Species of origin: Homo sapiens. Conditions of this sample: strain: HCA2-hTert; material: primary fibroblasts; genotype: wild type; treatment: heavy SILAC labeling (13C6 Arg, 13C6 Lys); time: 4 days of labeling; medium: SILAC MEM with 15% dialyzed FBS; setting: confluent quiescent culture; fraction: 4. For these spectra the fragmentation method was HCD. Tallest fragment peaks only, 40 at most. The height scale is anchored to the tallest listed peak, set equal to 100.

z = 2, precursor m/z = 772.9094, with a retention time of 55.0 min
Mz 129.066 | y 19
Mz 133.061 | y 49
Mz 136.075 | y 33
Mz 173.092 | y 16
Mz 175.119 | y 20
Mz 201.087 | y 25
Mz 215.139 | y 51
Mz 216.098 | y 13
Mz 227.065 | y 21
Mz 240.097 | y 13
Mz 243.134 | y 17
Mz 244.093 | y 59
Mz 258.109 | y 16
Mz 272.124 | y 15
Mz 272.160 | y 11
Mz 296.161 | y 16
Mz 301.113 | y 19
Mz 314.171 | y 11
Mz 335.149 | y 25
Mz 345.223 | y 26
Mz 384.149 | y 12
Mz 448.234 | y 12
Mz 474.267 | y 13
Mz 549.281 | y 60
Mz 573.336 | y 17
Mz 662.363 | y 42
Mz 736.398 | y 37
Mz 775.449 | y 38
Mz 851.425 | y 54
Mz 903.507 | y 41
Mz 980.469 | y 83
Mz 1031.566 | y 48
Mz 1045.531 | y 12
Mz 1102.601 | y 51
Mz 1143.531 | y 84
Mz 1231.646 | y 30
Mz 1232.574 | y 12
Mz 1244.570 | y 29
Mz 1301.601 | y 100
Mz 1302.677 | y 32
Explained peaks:
175.119: y1+
335.149: y2+
448.234: y3+
549.281: y4+
662.363: y5+
775.449: y6+
903.507: y7+
1031.566: y8+
1102.601: y9+
1231.646: y10+
1302.677: y11+
243.134: b2+
314.171: b3+
296.161: b3-H2O+
215.139: a2+
272.124: internal-AEA
Possible identities: {"EIAEAQQLITIC(cam)R": 0.99}
Modified residues: carbamidomethylation on C12; Molecular formula: C65H113N19O22S; Precursor error: +0.9 ppm; Intensity explained: 40%; Bond coverage: 11 of 12; Protein: Coatomer subunit alpha (COPA, P53621); Observed mass: 1543.804 Da